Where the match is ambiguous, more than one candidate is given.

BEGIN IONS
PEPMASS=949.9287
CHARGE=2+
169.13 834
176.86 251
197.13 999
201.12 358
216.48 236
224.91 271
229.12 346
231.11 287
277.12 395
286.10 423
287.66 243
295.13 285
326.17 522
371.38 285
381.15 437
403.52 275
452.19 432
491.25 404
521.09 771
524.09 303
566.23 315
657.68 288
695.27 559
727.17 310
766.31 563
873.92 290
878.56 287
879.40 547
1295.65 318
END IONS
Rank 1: DQHANEALNGEQTPVEF (confidence 0.99)
Mass error: -0.7 ppm
Matched intensity: 38%
Backbone bonds with an ion: 8 of 16
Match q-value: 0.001
Species: Caenorhabditis elegans
Annotated peaks: 277.12 -> y2-H2O, 295.13 -> y2, 326.17 -> PVE internal, 381.15 -> b3, 452.19 -> b4, 491.25 -> y4, 566.23 -> b5, 695.27 -> b6, 766.31 -> b7, 879.40 -> b8

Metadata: The biological source of the sample is Caenorhabditis elegans. Experimental condition: strain: syp-4::ha(ie29); gfp::cosa-1(meIs8); genotype: HA-tagged SYP-4, GFP-tagged COSA-1; material: meiotic nuclei from germline; time: young adult (48 hours after L1); medium: peptone-enriched nematode growth medium with E. coli OP50; treatment: bait: anti-HA antibody (SYP-4::HA); extract: anti-HA immunoprecipitation, in-gel digestion. Protein digestion was performed with chymotrypsin.